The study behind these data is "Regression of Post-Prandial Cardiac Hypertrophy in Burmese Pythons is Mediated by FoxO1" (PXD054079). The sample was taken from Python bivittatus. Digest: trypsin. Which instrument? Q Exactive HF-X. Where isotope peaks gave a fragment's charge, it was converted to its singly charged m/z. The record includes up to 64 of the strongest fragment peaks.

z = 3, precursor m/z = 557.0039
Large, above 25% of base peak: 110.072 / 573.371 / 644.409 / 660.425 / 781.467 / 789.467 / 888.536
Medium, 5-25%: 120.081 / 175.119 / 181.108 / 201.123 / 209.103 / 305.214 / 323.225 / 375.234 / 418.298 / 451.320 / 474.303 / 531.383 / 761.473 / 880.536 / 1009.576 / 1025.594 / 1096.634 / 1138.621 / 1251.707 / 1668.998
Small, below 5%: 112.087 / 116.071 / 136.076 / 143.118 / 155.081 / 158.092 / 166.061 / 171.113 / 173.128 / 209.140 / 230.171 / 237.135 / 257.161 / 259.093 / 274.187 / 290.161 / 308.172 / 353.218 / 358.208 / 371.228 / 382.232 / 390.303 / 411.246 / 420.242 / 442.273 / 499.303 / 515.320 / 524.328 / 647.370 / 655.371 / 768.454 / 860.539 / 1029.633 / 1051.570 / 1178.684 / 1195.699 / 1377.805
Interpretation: (+304.21)-LIEEVHAVVTVR (almost certain, 99%)
Chemical formula: C69[13C]7H130N18[15N]2O21
Theoretical neutral mass: 1667.9895 Da
Bonds covered: 11 of 11
From protein: AP-2 complex subunit sigma-like isoform X1 (LOC103054195, A0A9F5J2X8)
Protein positions: 76-87
Organism: Python bivittatus
Measured neutral mass: 1667.990 Da
Ion assignments:
y1 175.12
y2 274.19
y3 375.23
y4 474.30
y5 573.37
y6 644.41
y7 781.47
y8 880.54
y9 1009.58
y10 1138.62
y11 1251.71
b1 418.30
b2 531.38
b3 660.43
b4 789.47
b5 888.54
b6 1025.59
b7 1096.63
b8 1195.70
y1-NH3 158.09
y2-NH3 257.16
y3-NH3 358.21
y7-H2O 2+ 382.23
b10-H2O 1377.81
a1 390.30
a4 761.47
a5 860.54
precursor 1669.00
internal AV-CO 143.12
internal AV 171.11
internal VT-CO 173.13
internal HA-CO 181.11
internal VT 201.12
internal HA 209.10
internal VH-CO 209.14
internal VH 237.14
internal EE 259.09
internal VHA 308.17
internal AVVT 371.23
H immonium 110.07
R-NH3 immonium 112.09
cleaved tag 305.21